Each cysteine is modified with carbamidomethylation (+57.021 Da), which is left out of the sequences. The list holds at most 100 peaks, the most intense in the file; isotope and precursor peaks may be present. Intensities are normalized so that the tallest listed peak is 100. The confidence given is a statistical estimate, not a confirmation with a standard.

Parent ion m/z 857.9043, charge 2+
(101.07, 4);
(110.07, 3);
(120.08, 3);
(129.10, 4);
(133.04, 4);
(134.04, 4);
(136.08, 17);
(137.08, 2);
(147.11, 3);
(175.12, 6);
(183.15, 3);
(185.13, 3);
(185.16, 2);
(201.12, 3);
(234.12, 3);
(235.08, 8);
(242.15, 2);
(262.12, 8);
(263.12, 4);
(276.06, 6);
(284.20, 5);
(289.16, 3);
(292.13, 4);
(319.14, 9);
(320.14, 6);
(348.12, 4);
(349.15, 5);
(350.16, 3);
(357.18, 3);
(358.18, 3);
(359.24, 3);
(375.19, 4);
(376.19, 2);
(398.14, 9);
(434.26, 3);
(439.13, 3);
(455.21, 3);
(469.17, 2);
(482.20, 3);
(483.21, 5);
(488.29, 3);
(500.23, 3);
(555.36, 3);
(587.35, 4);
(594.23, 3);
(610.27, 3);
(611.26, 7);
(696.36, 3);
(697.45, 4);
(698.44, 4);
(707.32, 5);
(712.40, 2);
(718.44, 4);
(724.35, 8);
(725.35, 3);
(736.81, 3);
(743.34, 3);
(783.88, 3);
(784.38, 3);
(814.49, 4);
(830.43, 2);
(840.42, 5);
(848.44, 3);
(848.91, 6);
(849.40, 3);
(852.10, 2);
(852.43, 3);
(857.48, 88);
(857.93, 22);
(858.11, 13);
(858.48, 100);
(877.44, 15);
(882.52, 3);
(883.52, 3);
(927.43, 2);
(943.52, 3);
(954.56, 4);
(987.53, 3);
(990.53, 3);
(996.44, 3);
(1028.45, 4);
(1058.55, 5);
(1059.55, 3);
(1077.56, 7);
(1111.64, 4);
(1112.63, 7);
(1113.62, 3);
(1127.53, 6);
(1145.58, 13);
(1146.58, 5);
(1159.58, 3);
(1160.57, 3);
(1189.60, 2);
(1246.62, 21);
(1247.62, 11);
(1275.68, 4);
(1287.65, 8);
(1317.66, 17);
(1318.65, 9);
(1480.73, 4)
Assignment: M(ox)SYATSDENIVEAIR
Confidence in the match: 99%
Modifications: oxidation on M1; Formula: C71H115N19O28S; Error: +3.5 ppm; Explained intensity: 24%; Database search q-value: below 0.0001
Peak assignments: 1246.62 [y11], 136.08 [immonium Y], 1317.66 [y12], 1145.58 [y10], 1247.62 [y11 13C], 1318.65 [y12 13C], 398.14 [b3], 235.08 [b2], 175.12 [y1], 848.91 [prec-H2O++], 1058.55 [y9], 1146.58 [y10 13C], 587.35 [y5], 814.49 [y7], 1480.73 [y13], 849.40 [prec-NH3++], 488.29 [y4], 1059.55 [y9 13C], 943.52 [y8], 357.18 [internal ENI], 359.24 [y3], 137.08 [immonium Y 13C], 469.17 [b4]
Probable co-eluting peptide: VTPMHGGQGYVCPISLPAYQAAEK/3 at m/z 858.75, with 147.11 [y1], 201.12 [b2], 877.44 [y8], 990.53 [y9], 1077.56 [y10], 1127.53 [b11]

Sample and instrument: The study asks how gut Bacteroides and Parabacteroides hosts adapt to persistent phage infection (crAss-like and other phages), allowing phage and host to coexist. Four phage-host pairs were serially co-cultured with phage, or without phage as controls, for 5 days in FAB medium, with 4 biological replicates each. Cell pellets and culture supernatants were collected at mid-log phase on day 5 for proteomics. Digestion of the proteins employed trypsin. Fragmentation: HCD; instrument: Orbitrap Exploris 480.